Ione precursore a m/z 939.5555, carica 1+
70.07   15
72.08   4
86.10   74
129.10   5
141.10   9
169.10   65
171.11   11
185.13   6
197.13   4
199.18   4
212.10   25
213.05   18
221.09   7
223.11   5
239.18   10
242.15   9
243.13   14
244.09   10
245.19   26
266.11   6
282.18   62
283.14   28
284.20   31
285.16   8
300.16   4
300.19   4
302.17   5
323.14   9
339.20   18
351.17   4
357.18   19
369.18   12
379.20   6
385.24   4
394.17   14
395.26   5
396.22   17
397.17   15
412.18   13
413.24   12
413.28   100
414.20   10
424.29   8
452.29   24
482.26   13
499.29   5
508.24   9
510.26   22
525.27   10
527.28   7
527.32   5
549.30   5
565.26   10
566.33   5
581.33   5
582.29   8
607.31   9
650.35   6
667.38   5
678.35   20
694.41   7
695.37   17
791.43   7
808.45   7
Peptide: GLIENPALL
Match confidence: very strong, 99%
Mods: none; Elemental formula: C43H74N10O13; Bonds covered: 6 of 8; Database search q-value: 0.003; From protein: NADH dehydrogenase [ubiquinone] 1 beta subcomplex subunit 4 (NDUFB4, O95168); Location: 58-66; Protein's organism: Homo sapiens; Measured neutral mass: 938.548 Da; Order not shown by the fragments: G1-L2, P6-A7
Ions assigned: 413.28 (y4); 86.10 (imm. L/I); 282.18 (internal PAL); 284.20 (b3); 283.14 (internal NPA); 245.19 (y2); 510.26 (b5-NH3); 678.35 (b7-NH3); 357.18 (internal IEN); 396.22 (internal NPAL); 695.37 (b7); 70.07 (imm. P); 412.18 (internal ENPA); 413.24 (b4); 171.11 (b2); 607.31 (b6-NH3); 791.43 (b8-NH3); 527.28 (b5); 808.45 (b8); 527.32 (y5); 499.29 (a5); 395.26 (y4-H2O); 667.38 (a7); 385.24 (a4)

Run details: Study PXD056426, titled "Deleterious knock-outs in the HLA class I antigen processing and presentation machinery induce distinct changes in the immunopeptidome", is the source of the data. The material is from Homo sapiens. Measurement was carried out with no protease digestion. Acquired on Q Exactive HF with HCD.